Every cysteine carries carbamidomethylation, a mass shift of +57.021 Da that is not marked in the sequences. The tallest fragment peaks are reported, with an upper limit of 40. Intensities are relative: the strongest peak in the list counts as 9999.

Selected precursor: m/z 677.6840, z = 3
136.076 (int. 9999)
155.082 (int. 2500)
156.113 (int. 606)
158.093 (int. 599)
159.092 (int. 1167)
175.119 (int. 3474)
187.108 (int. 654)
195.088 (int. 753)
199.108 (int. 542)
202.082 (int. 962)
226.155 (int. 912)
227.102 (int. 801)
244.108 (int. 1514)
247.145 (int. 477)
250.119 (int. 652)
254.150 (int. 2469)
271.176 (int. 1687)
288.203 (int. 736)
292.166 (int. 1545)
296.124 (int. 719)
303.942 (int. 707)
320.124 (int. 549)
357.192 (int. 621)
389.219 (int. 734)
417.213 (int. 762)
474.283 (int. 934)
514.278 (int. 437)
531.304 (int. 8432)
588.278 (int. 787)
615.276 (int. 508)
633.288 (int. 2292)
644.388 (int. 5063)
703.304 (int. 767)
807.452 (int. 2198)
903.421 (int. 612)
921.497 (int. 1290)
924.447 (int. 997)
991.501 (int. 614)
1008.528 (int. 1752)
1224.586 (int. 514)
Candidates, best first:
1) YKPGVYTDVSNYLGWIR: confident
Monoisotopic mass: 2030.0262 Da; Precursor error: +2.0 ppm; Explained intensity: 87%; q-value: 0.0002; Species: Equus caballus
Assignments:
| m/z | ion |
|---|---|
| 136.076 | Imm-Y |
| 531.304 | y4 |
| 644.388 | y5 |
| 175.119 | y1 |
| 155.082 | int(PG) |
| 254.150 | int(PGV) |
| 633.288 | int(PGVYTD) |
| 807.452 | y6 |
| 1008.528 | y8 |
| 271.176 | y2-NH3 |
| 292.166 | b2 |
| 244.108 | int(GW) |
| 921.497 | y7 |
| 159.092 | Imm-W |
| 924.447 | b8 |
| 202.082 | int(SN) |
| 474.283 | y3 |
| 226.155 | int(KP) |
| 417.213 | int(PGVY) |
| 288.203 | y2 |
| 389.219 | b3 |
| 187.108 | int(VS) |
| 357.192 | int(LGW) |
| 991.501 | y8-NH3 |
| 158.093 | y1-NH3 |
| 1224.586 | b11 |
| 514.278 | y4-NH3 |

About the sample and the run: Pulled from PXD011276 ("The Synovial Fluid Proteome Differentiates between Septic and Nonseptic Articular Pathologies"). The sample was prepared from Equus caballus. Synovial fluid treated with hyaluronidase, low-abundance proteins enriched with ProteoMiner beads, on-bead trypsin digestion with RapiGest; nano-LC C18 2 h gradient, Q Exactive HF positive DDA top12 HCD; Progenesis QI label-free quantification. The sample: material: synovial fluid; health: osteochondrosis; extract: ProteoMiner low-abundance protein enrichment, on-bead tryptic digest. Proteolytic enzyme: trypsin.